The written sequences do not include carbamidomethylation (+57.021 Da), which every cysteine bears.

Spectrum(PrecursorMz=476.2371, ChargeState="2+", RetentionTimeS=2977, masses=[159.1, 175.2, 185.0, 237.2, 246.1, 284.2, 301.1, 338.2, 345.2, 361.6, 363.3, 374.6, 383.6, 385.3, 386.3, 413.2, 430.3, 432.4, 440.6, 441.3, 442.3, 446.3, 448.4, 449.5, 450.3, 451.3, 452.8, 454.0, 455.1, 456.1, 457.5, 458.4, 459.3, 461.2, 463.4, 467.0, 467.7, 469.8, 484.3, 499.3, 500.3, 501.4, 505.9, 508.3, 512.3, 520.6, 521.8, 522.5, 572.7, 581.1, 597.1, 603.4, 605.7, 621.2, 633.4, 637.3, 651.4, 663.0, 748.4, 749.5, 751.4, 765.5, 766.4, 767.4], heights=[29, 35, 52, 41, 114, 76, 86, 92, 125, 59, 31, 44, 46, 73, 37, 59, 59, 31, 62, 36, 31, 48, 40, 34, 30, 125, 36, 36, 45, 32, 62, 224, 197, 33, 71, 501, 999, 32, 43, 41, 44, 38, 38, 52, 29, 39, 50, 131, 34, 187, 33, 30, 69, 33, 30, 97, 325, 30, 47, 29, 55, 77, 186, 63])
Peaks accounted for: y1+ (175.2); b2-NH3+ (284.2); b2+ (301.1); y2+ (338.2); b3-NH3+ (413.2); b3+ (430.3); y3+ (451.3); prec-H2O++ (467.0); b4-NH3+ (484.3); y4+ (522.5); y5-H2O+ (633.4); y5+ (651.4); y6+ (765.5)
Putative peptide: WNEALYR
Confidence: high
Molecular formula: C44H62N12O12
Explained intensity: 29%
Backbone bonds with an ion: 6 of 6
Protein match: L-arabinose isomerase (araA, P94523)
Taxon: Bacillus subtilis

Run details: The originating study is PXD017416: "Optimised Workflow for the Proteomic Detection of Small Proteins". The biological source of the sample is Bacillus subtilis subsp. subtilis str. 168. Recorded for this sample: strain: 168 trp+; material: cells; extract: trypsin digest; method: LTQ Orbitrap Elite, CID. The peptides result from digestion with trypsin. The technique used to fragment the peptides was CID. Expect fragment mass errors of up to 0.5 m/z.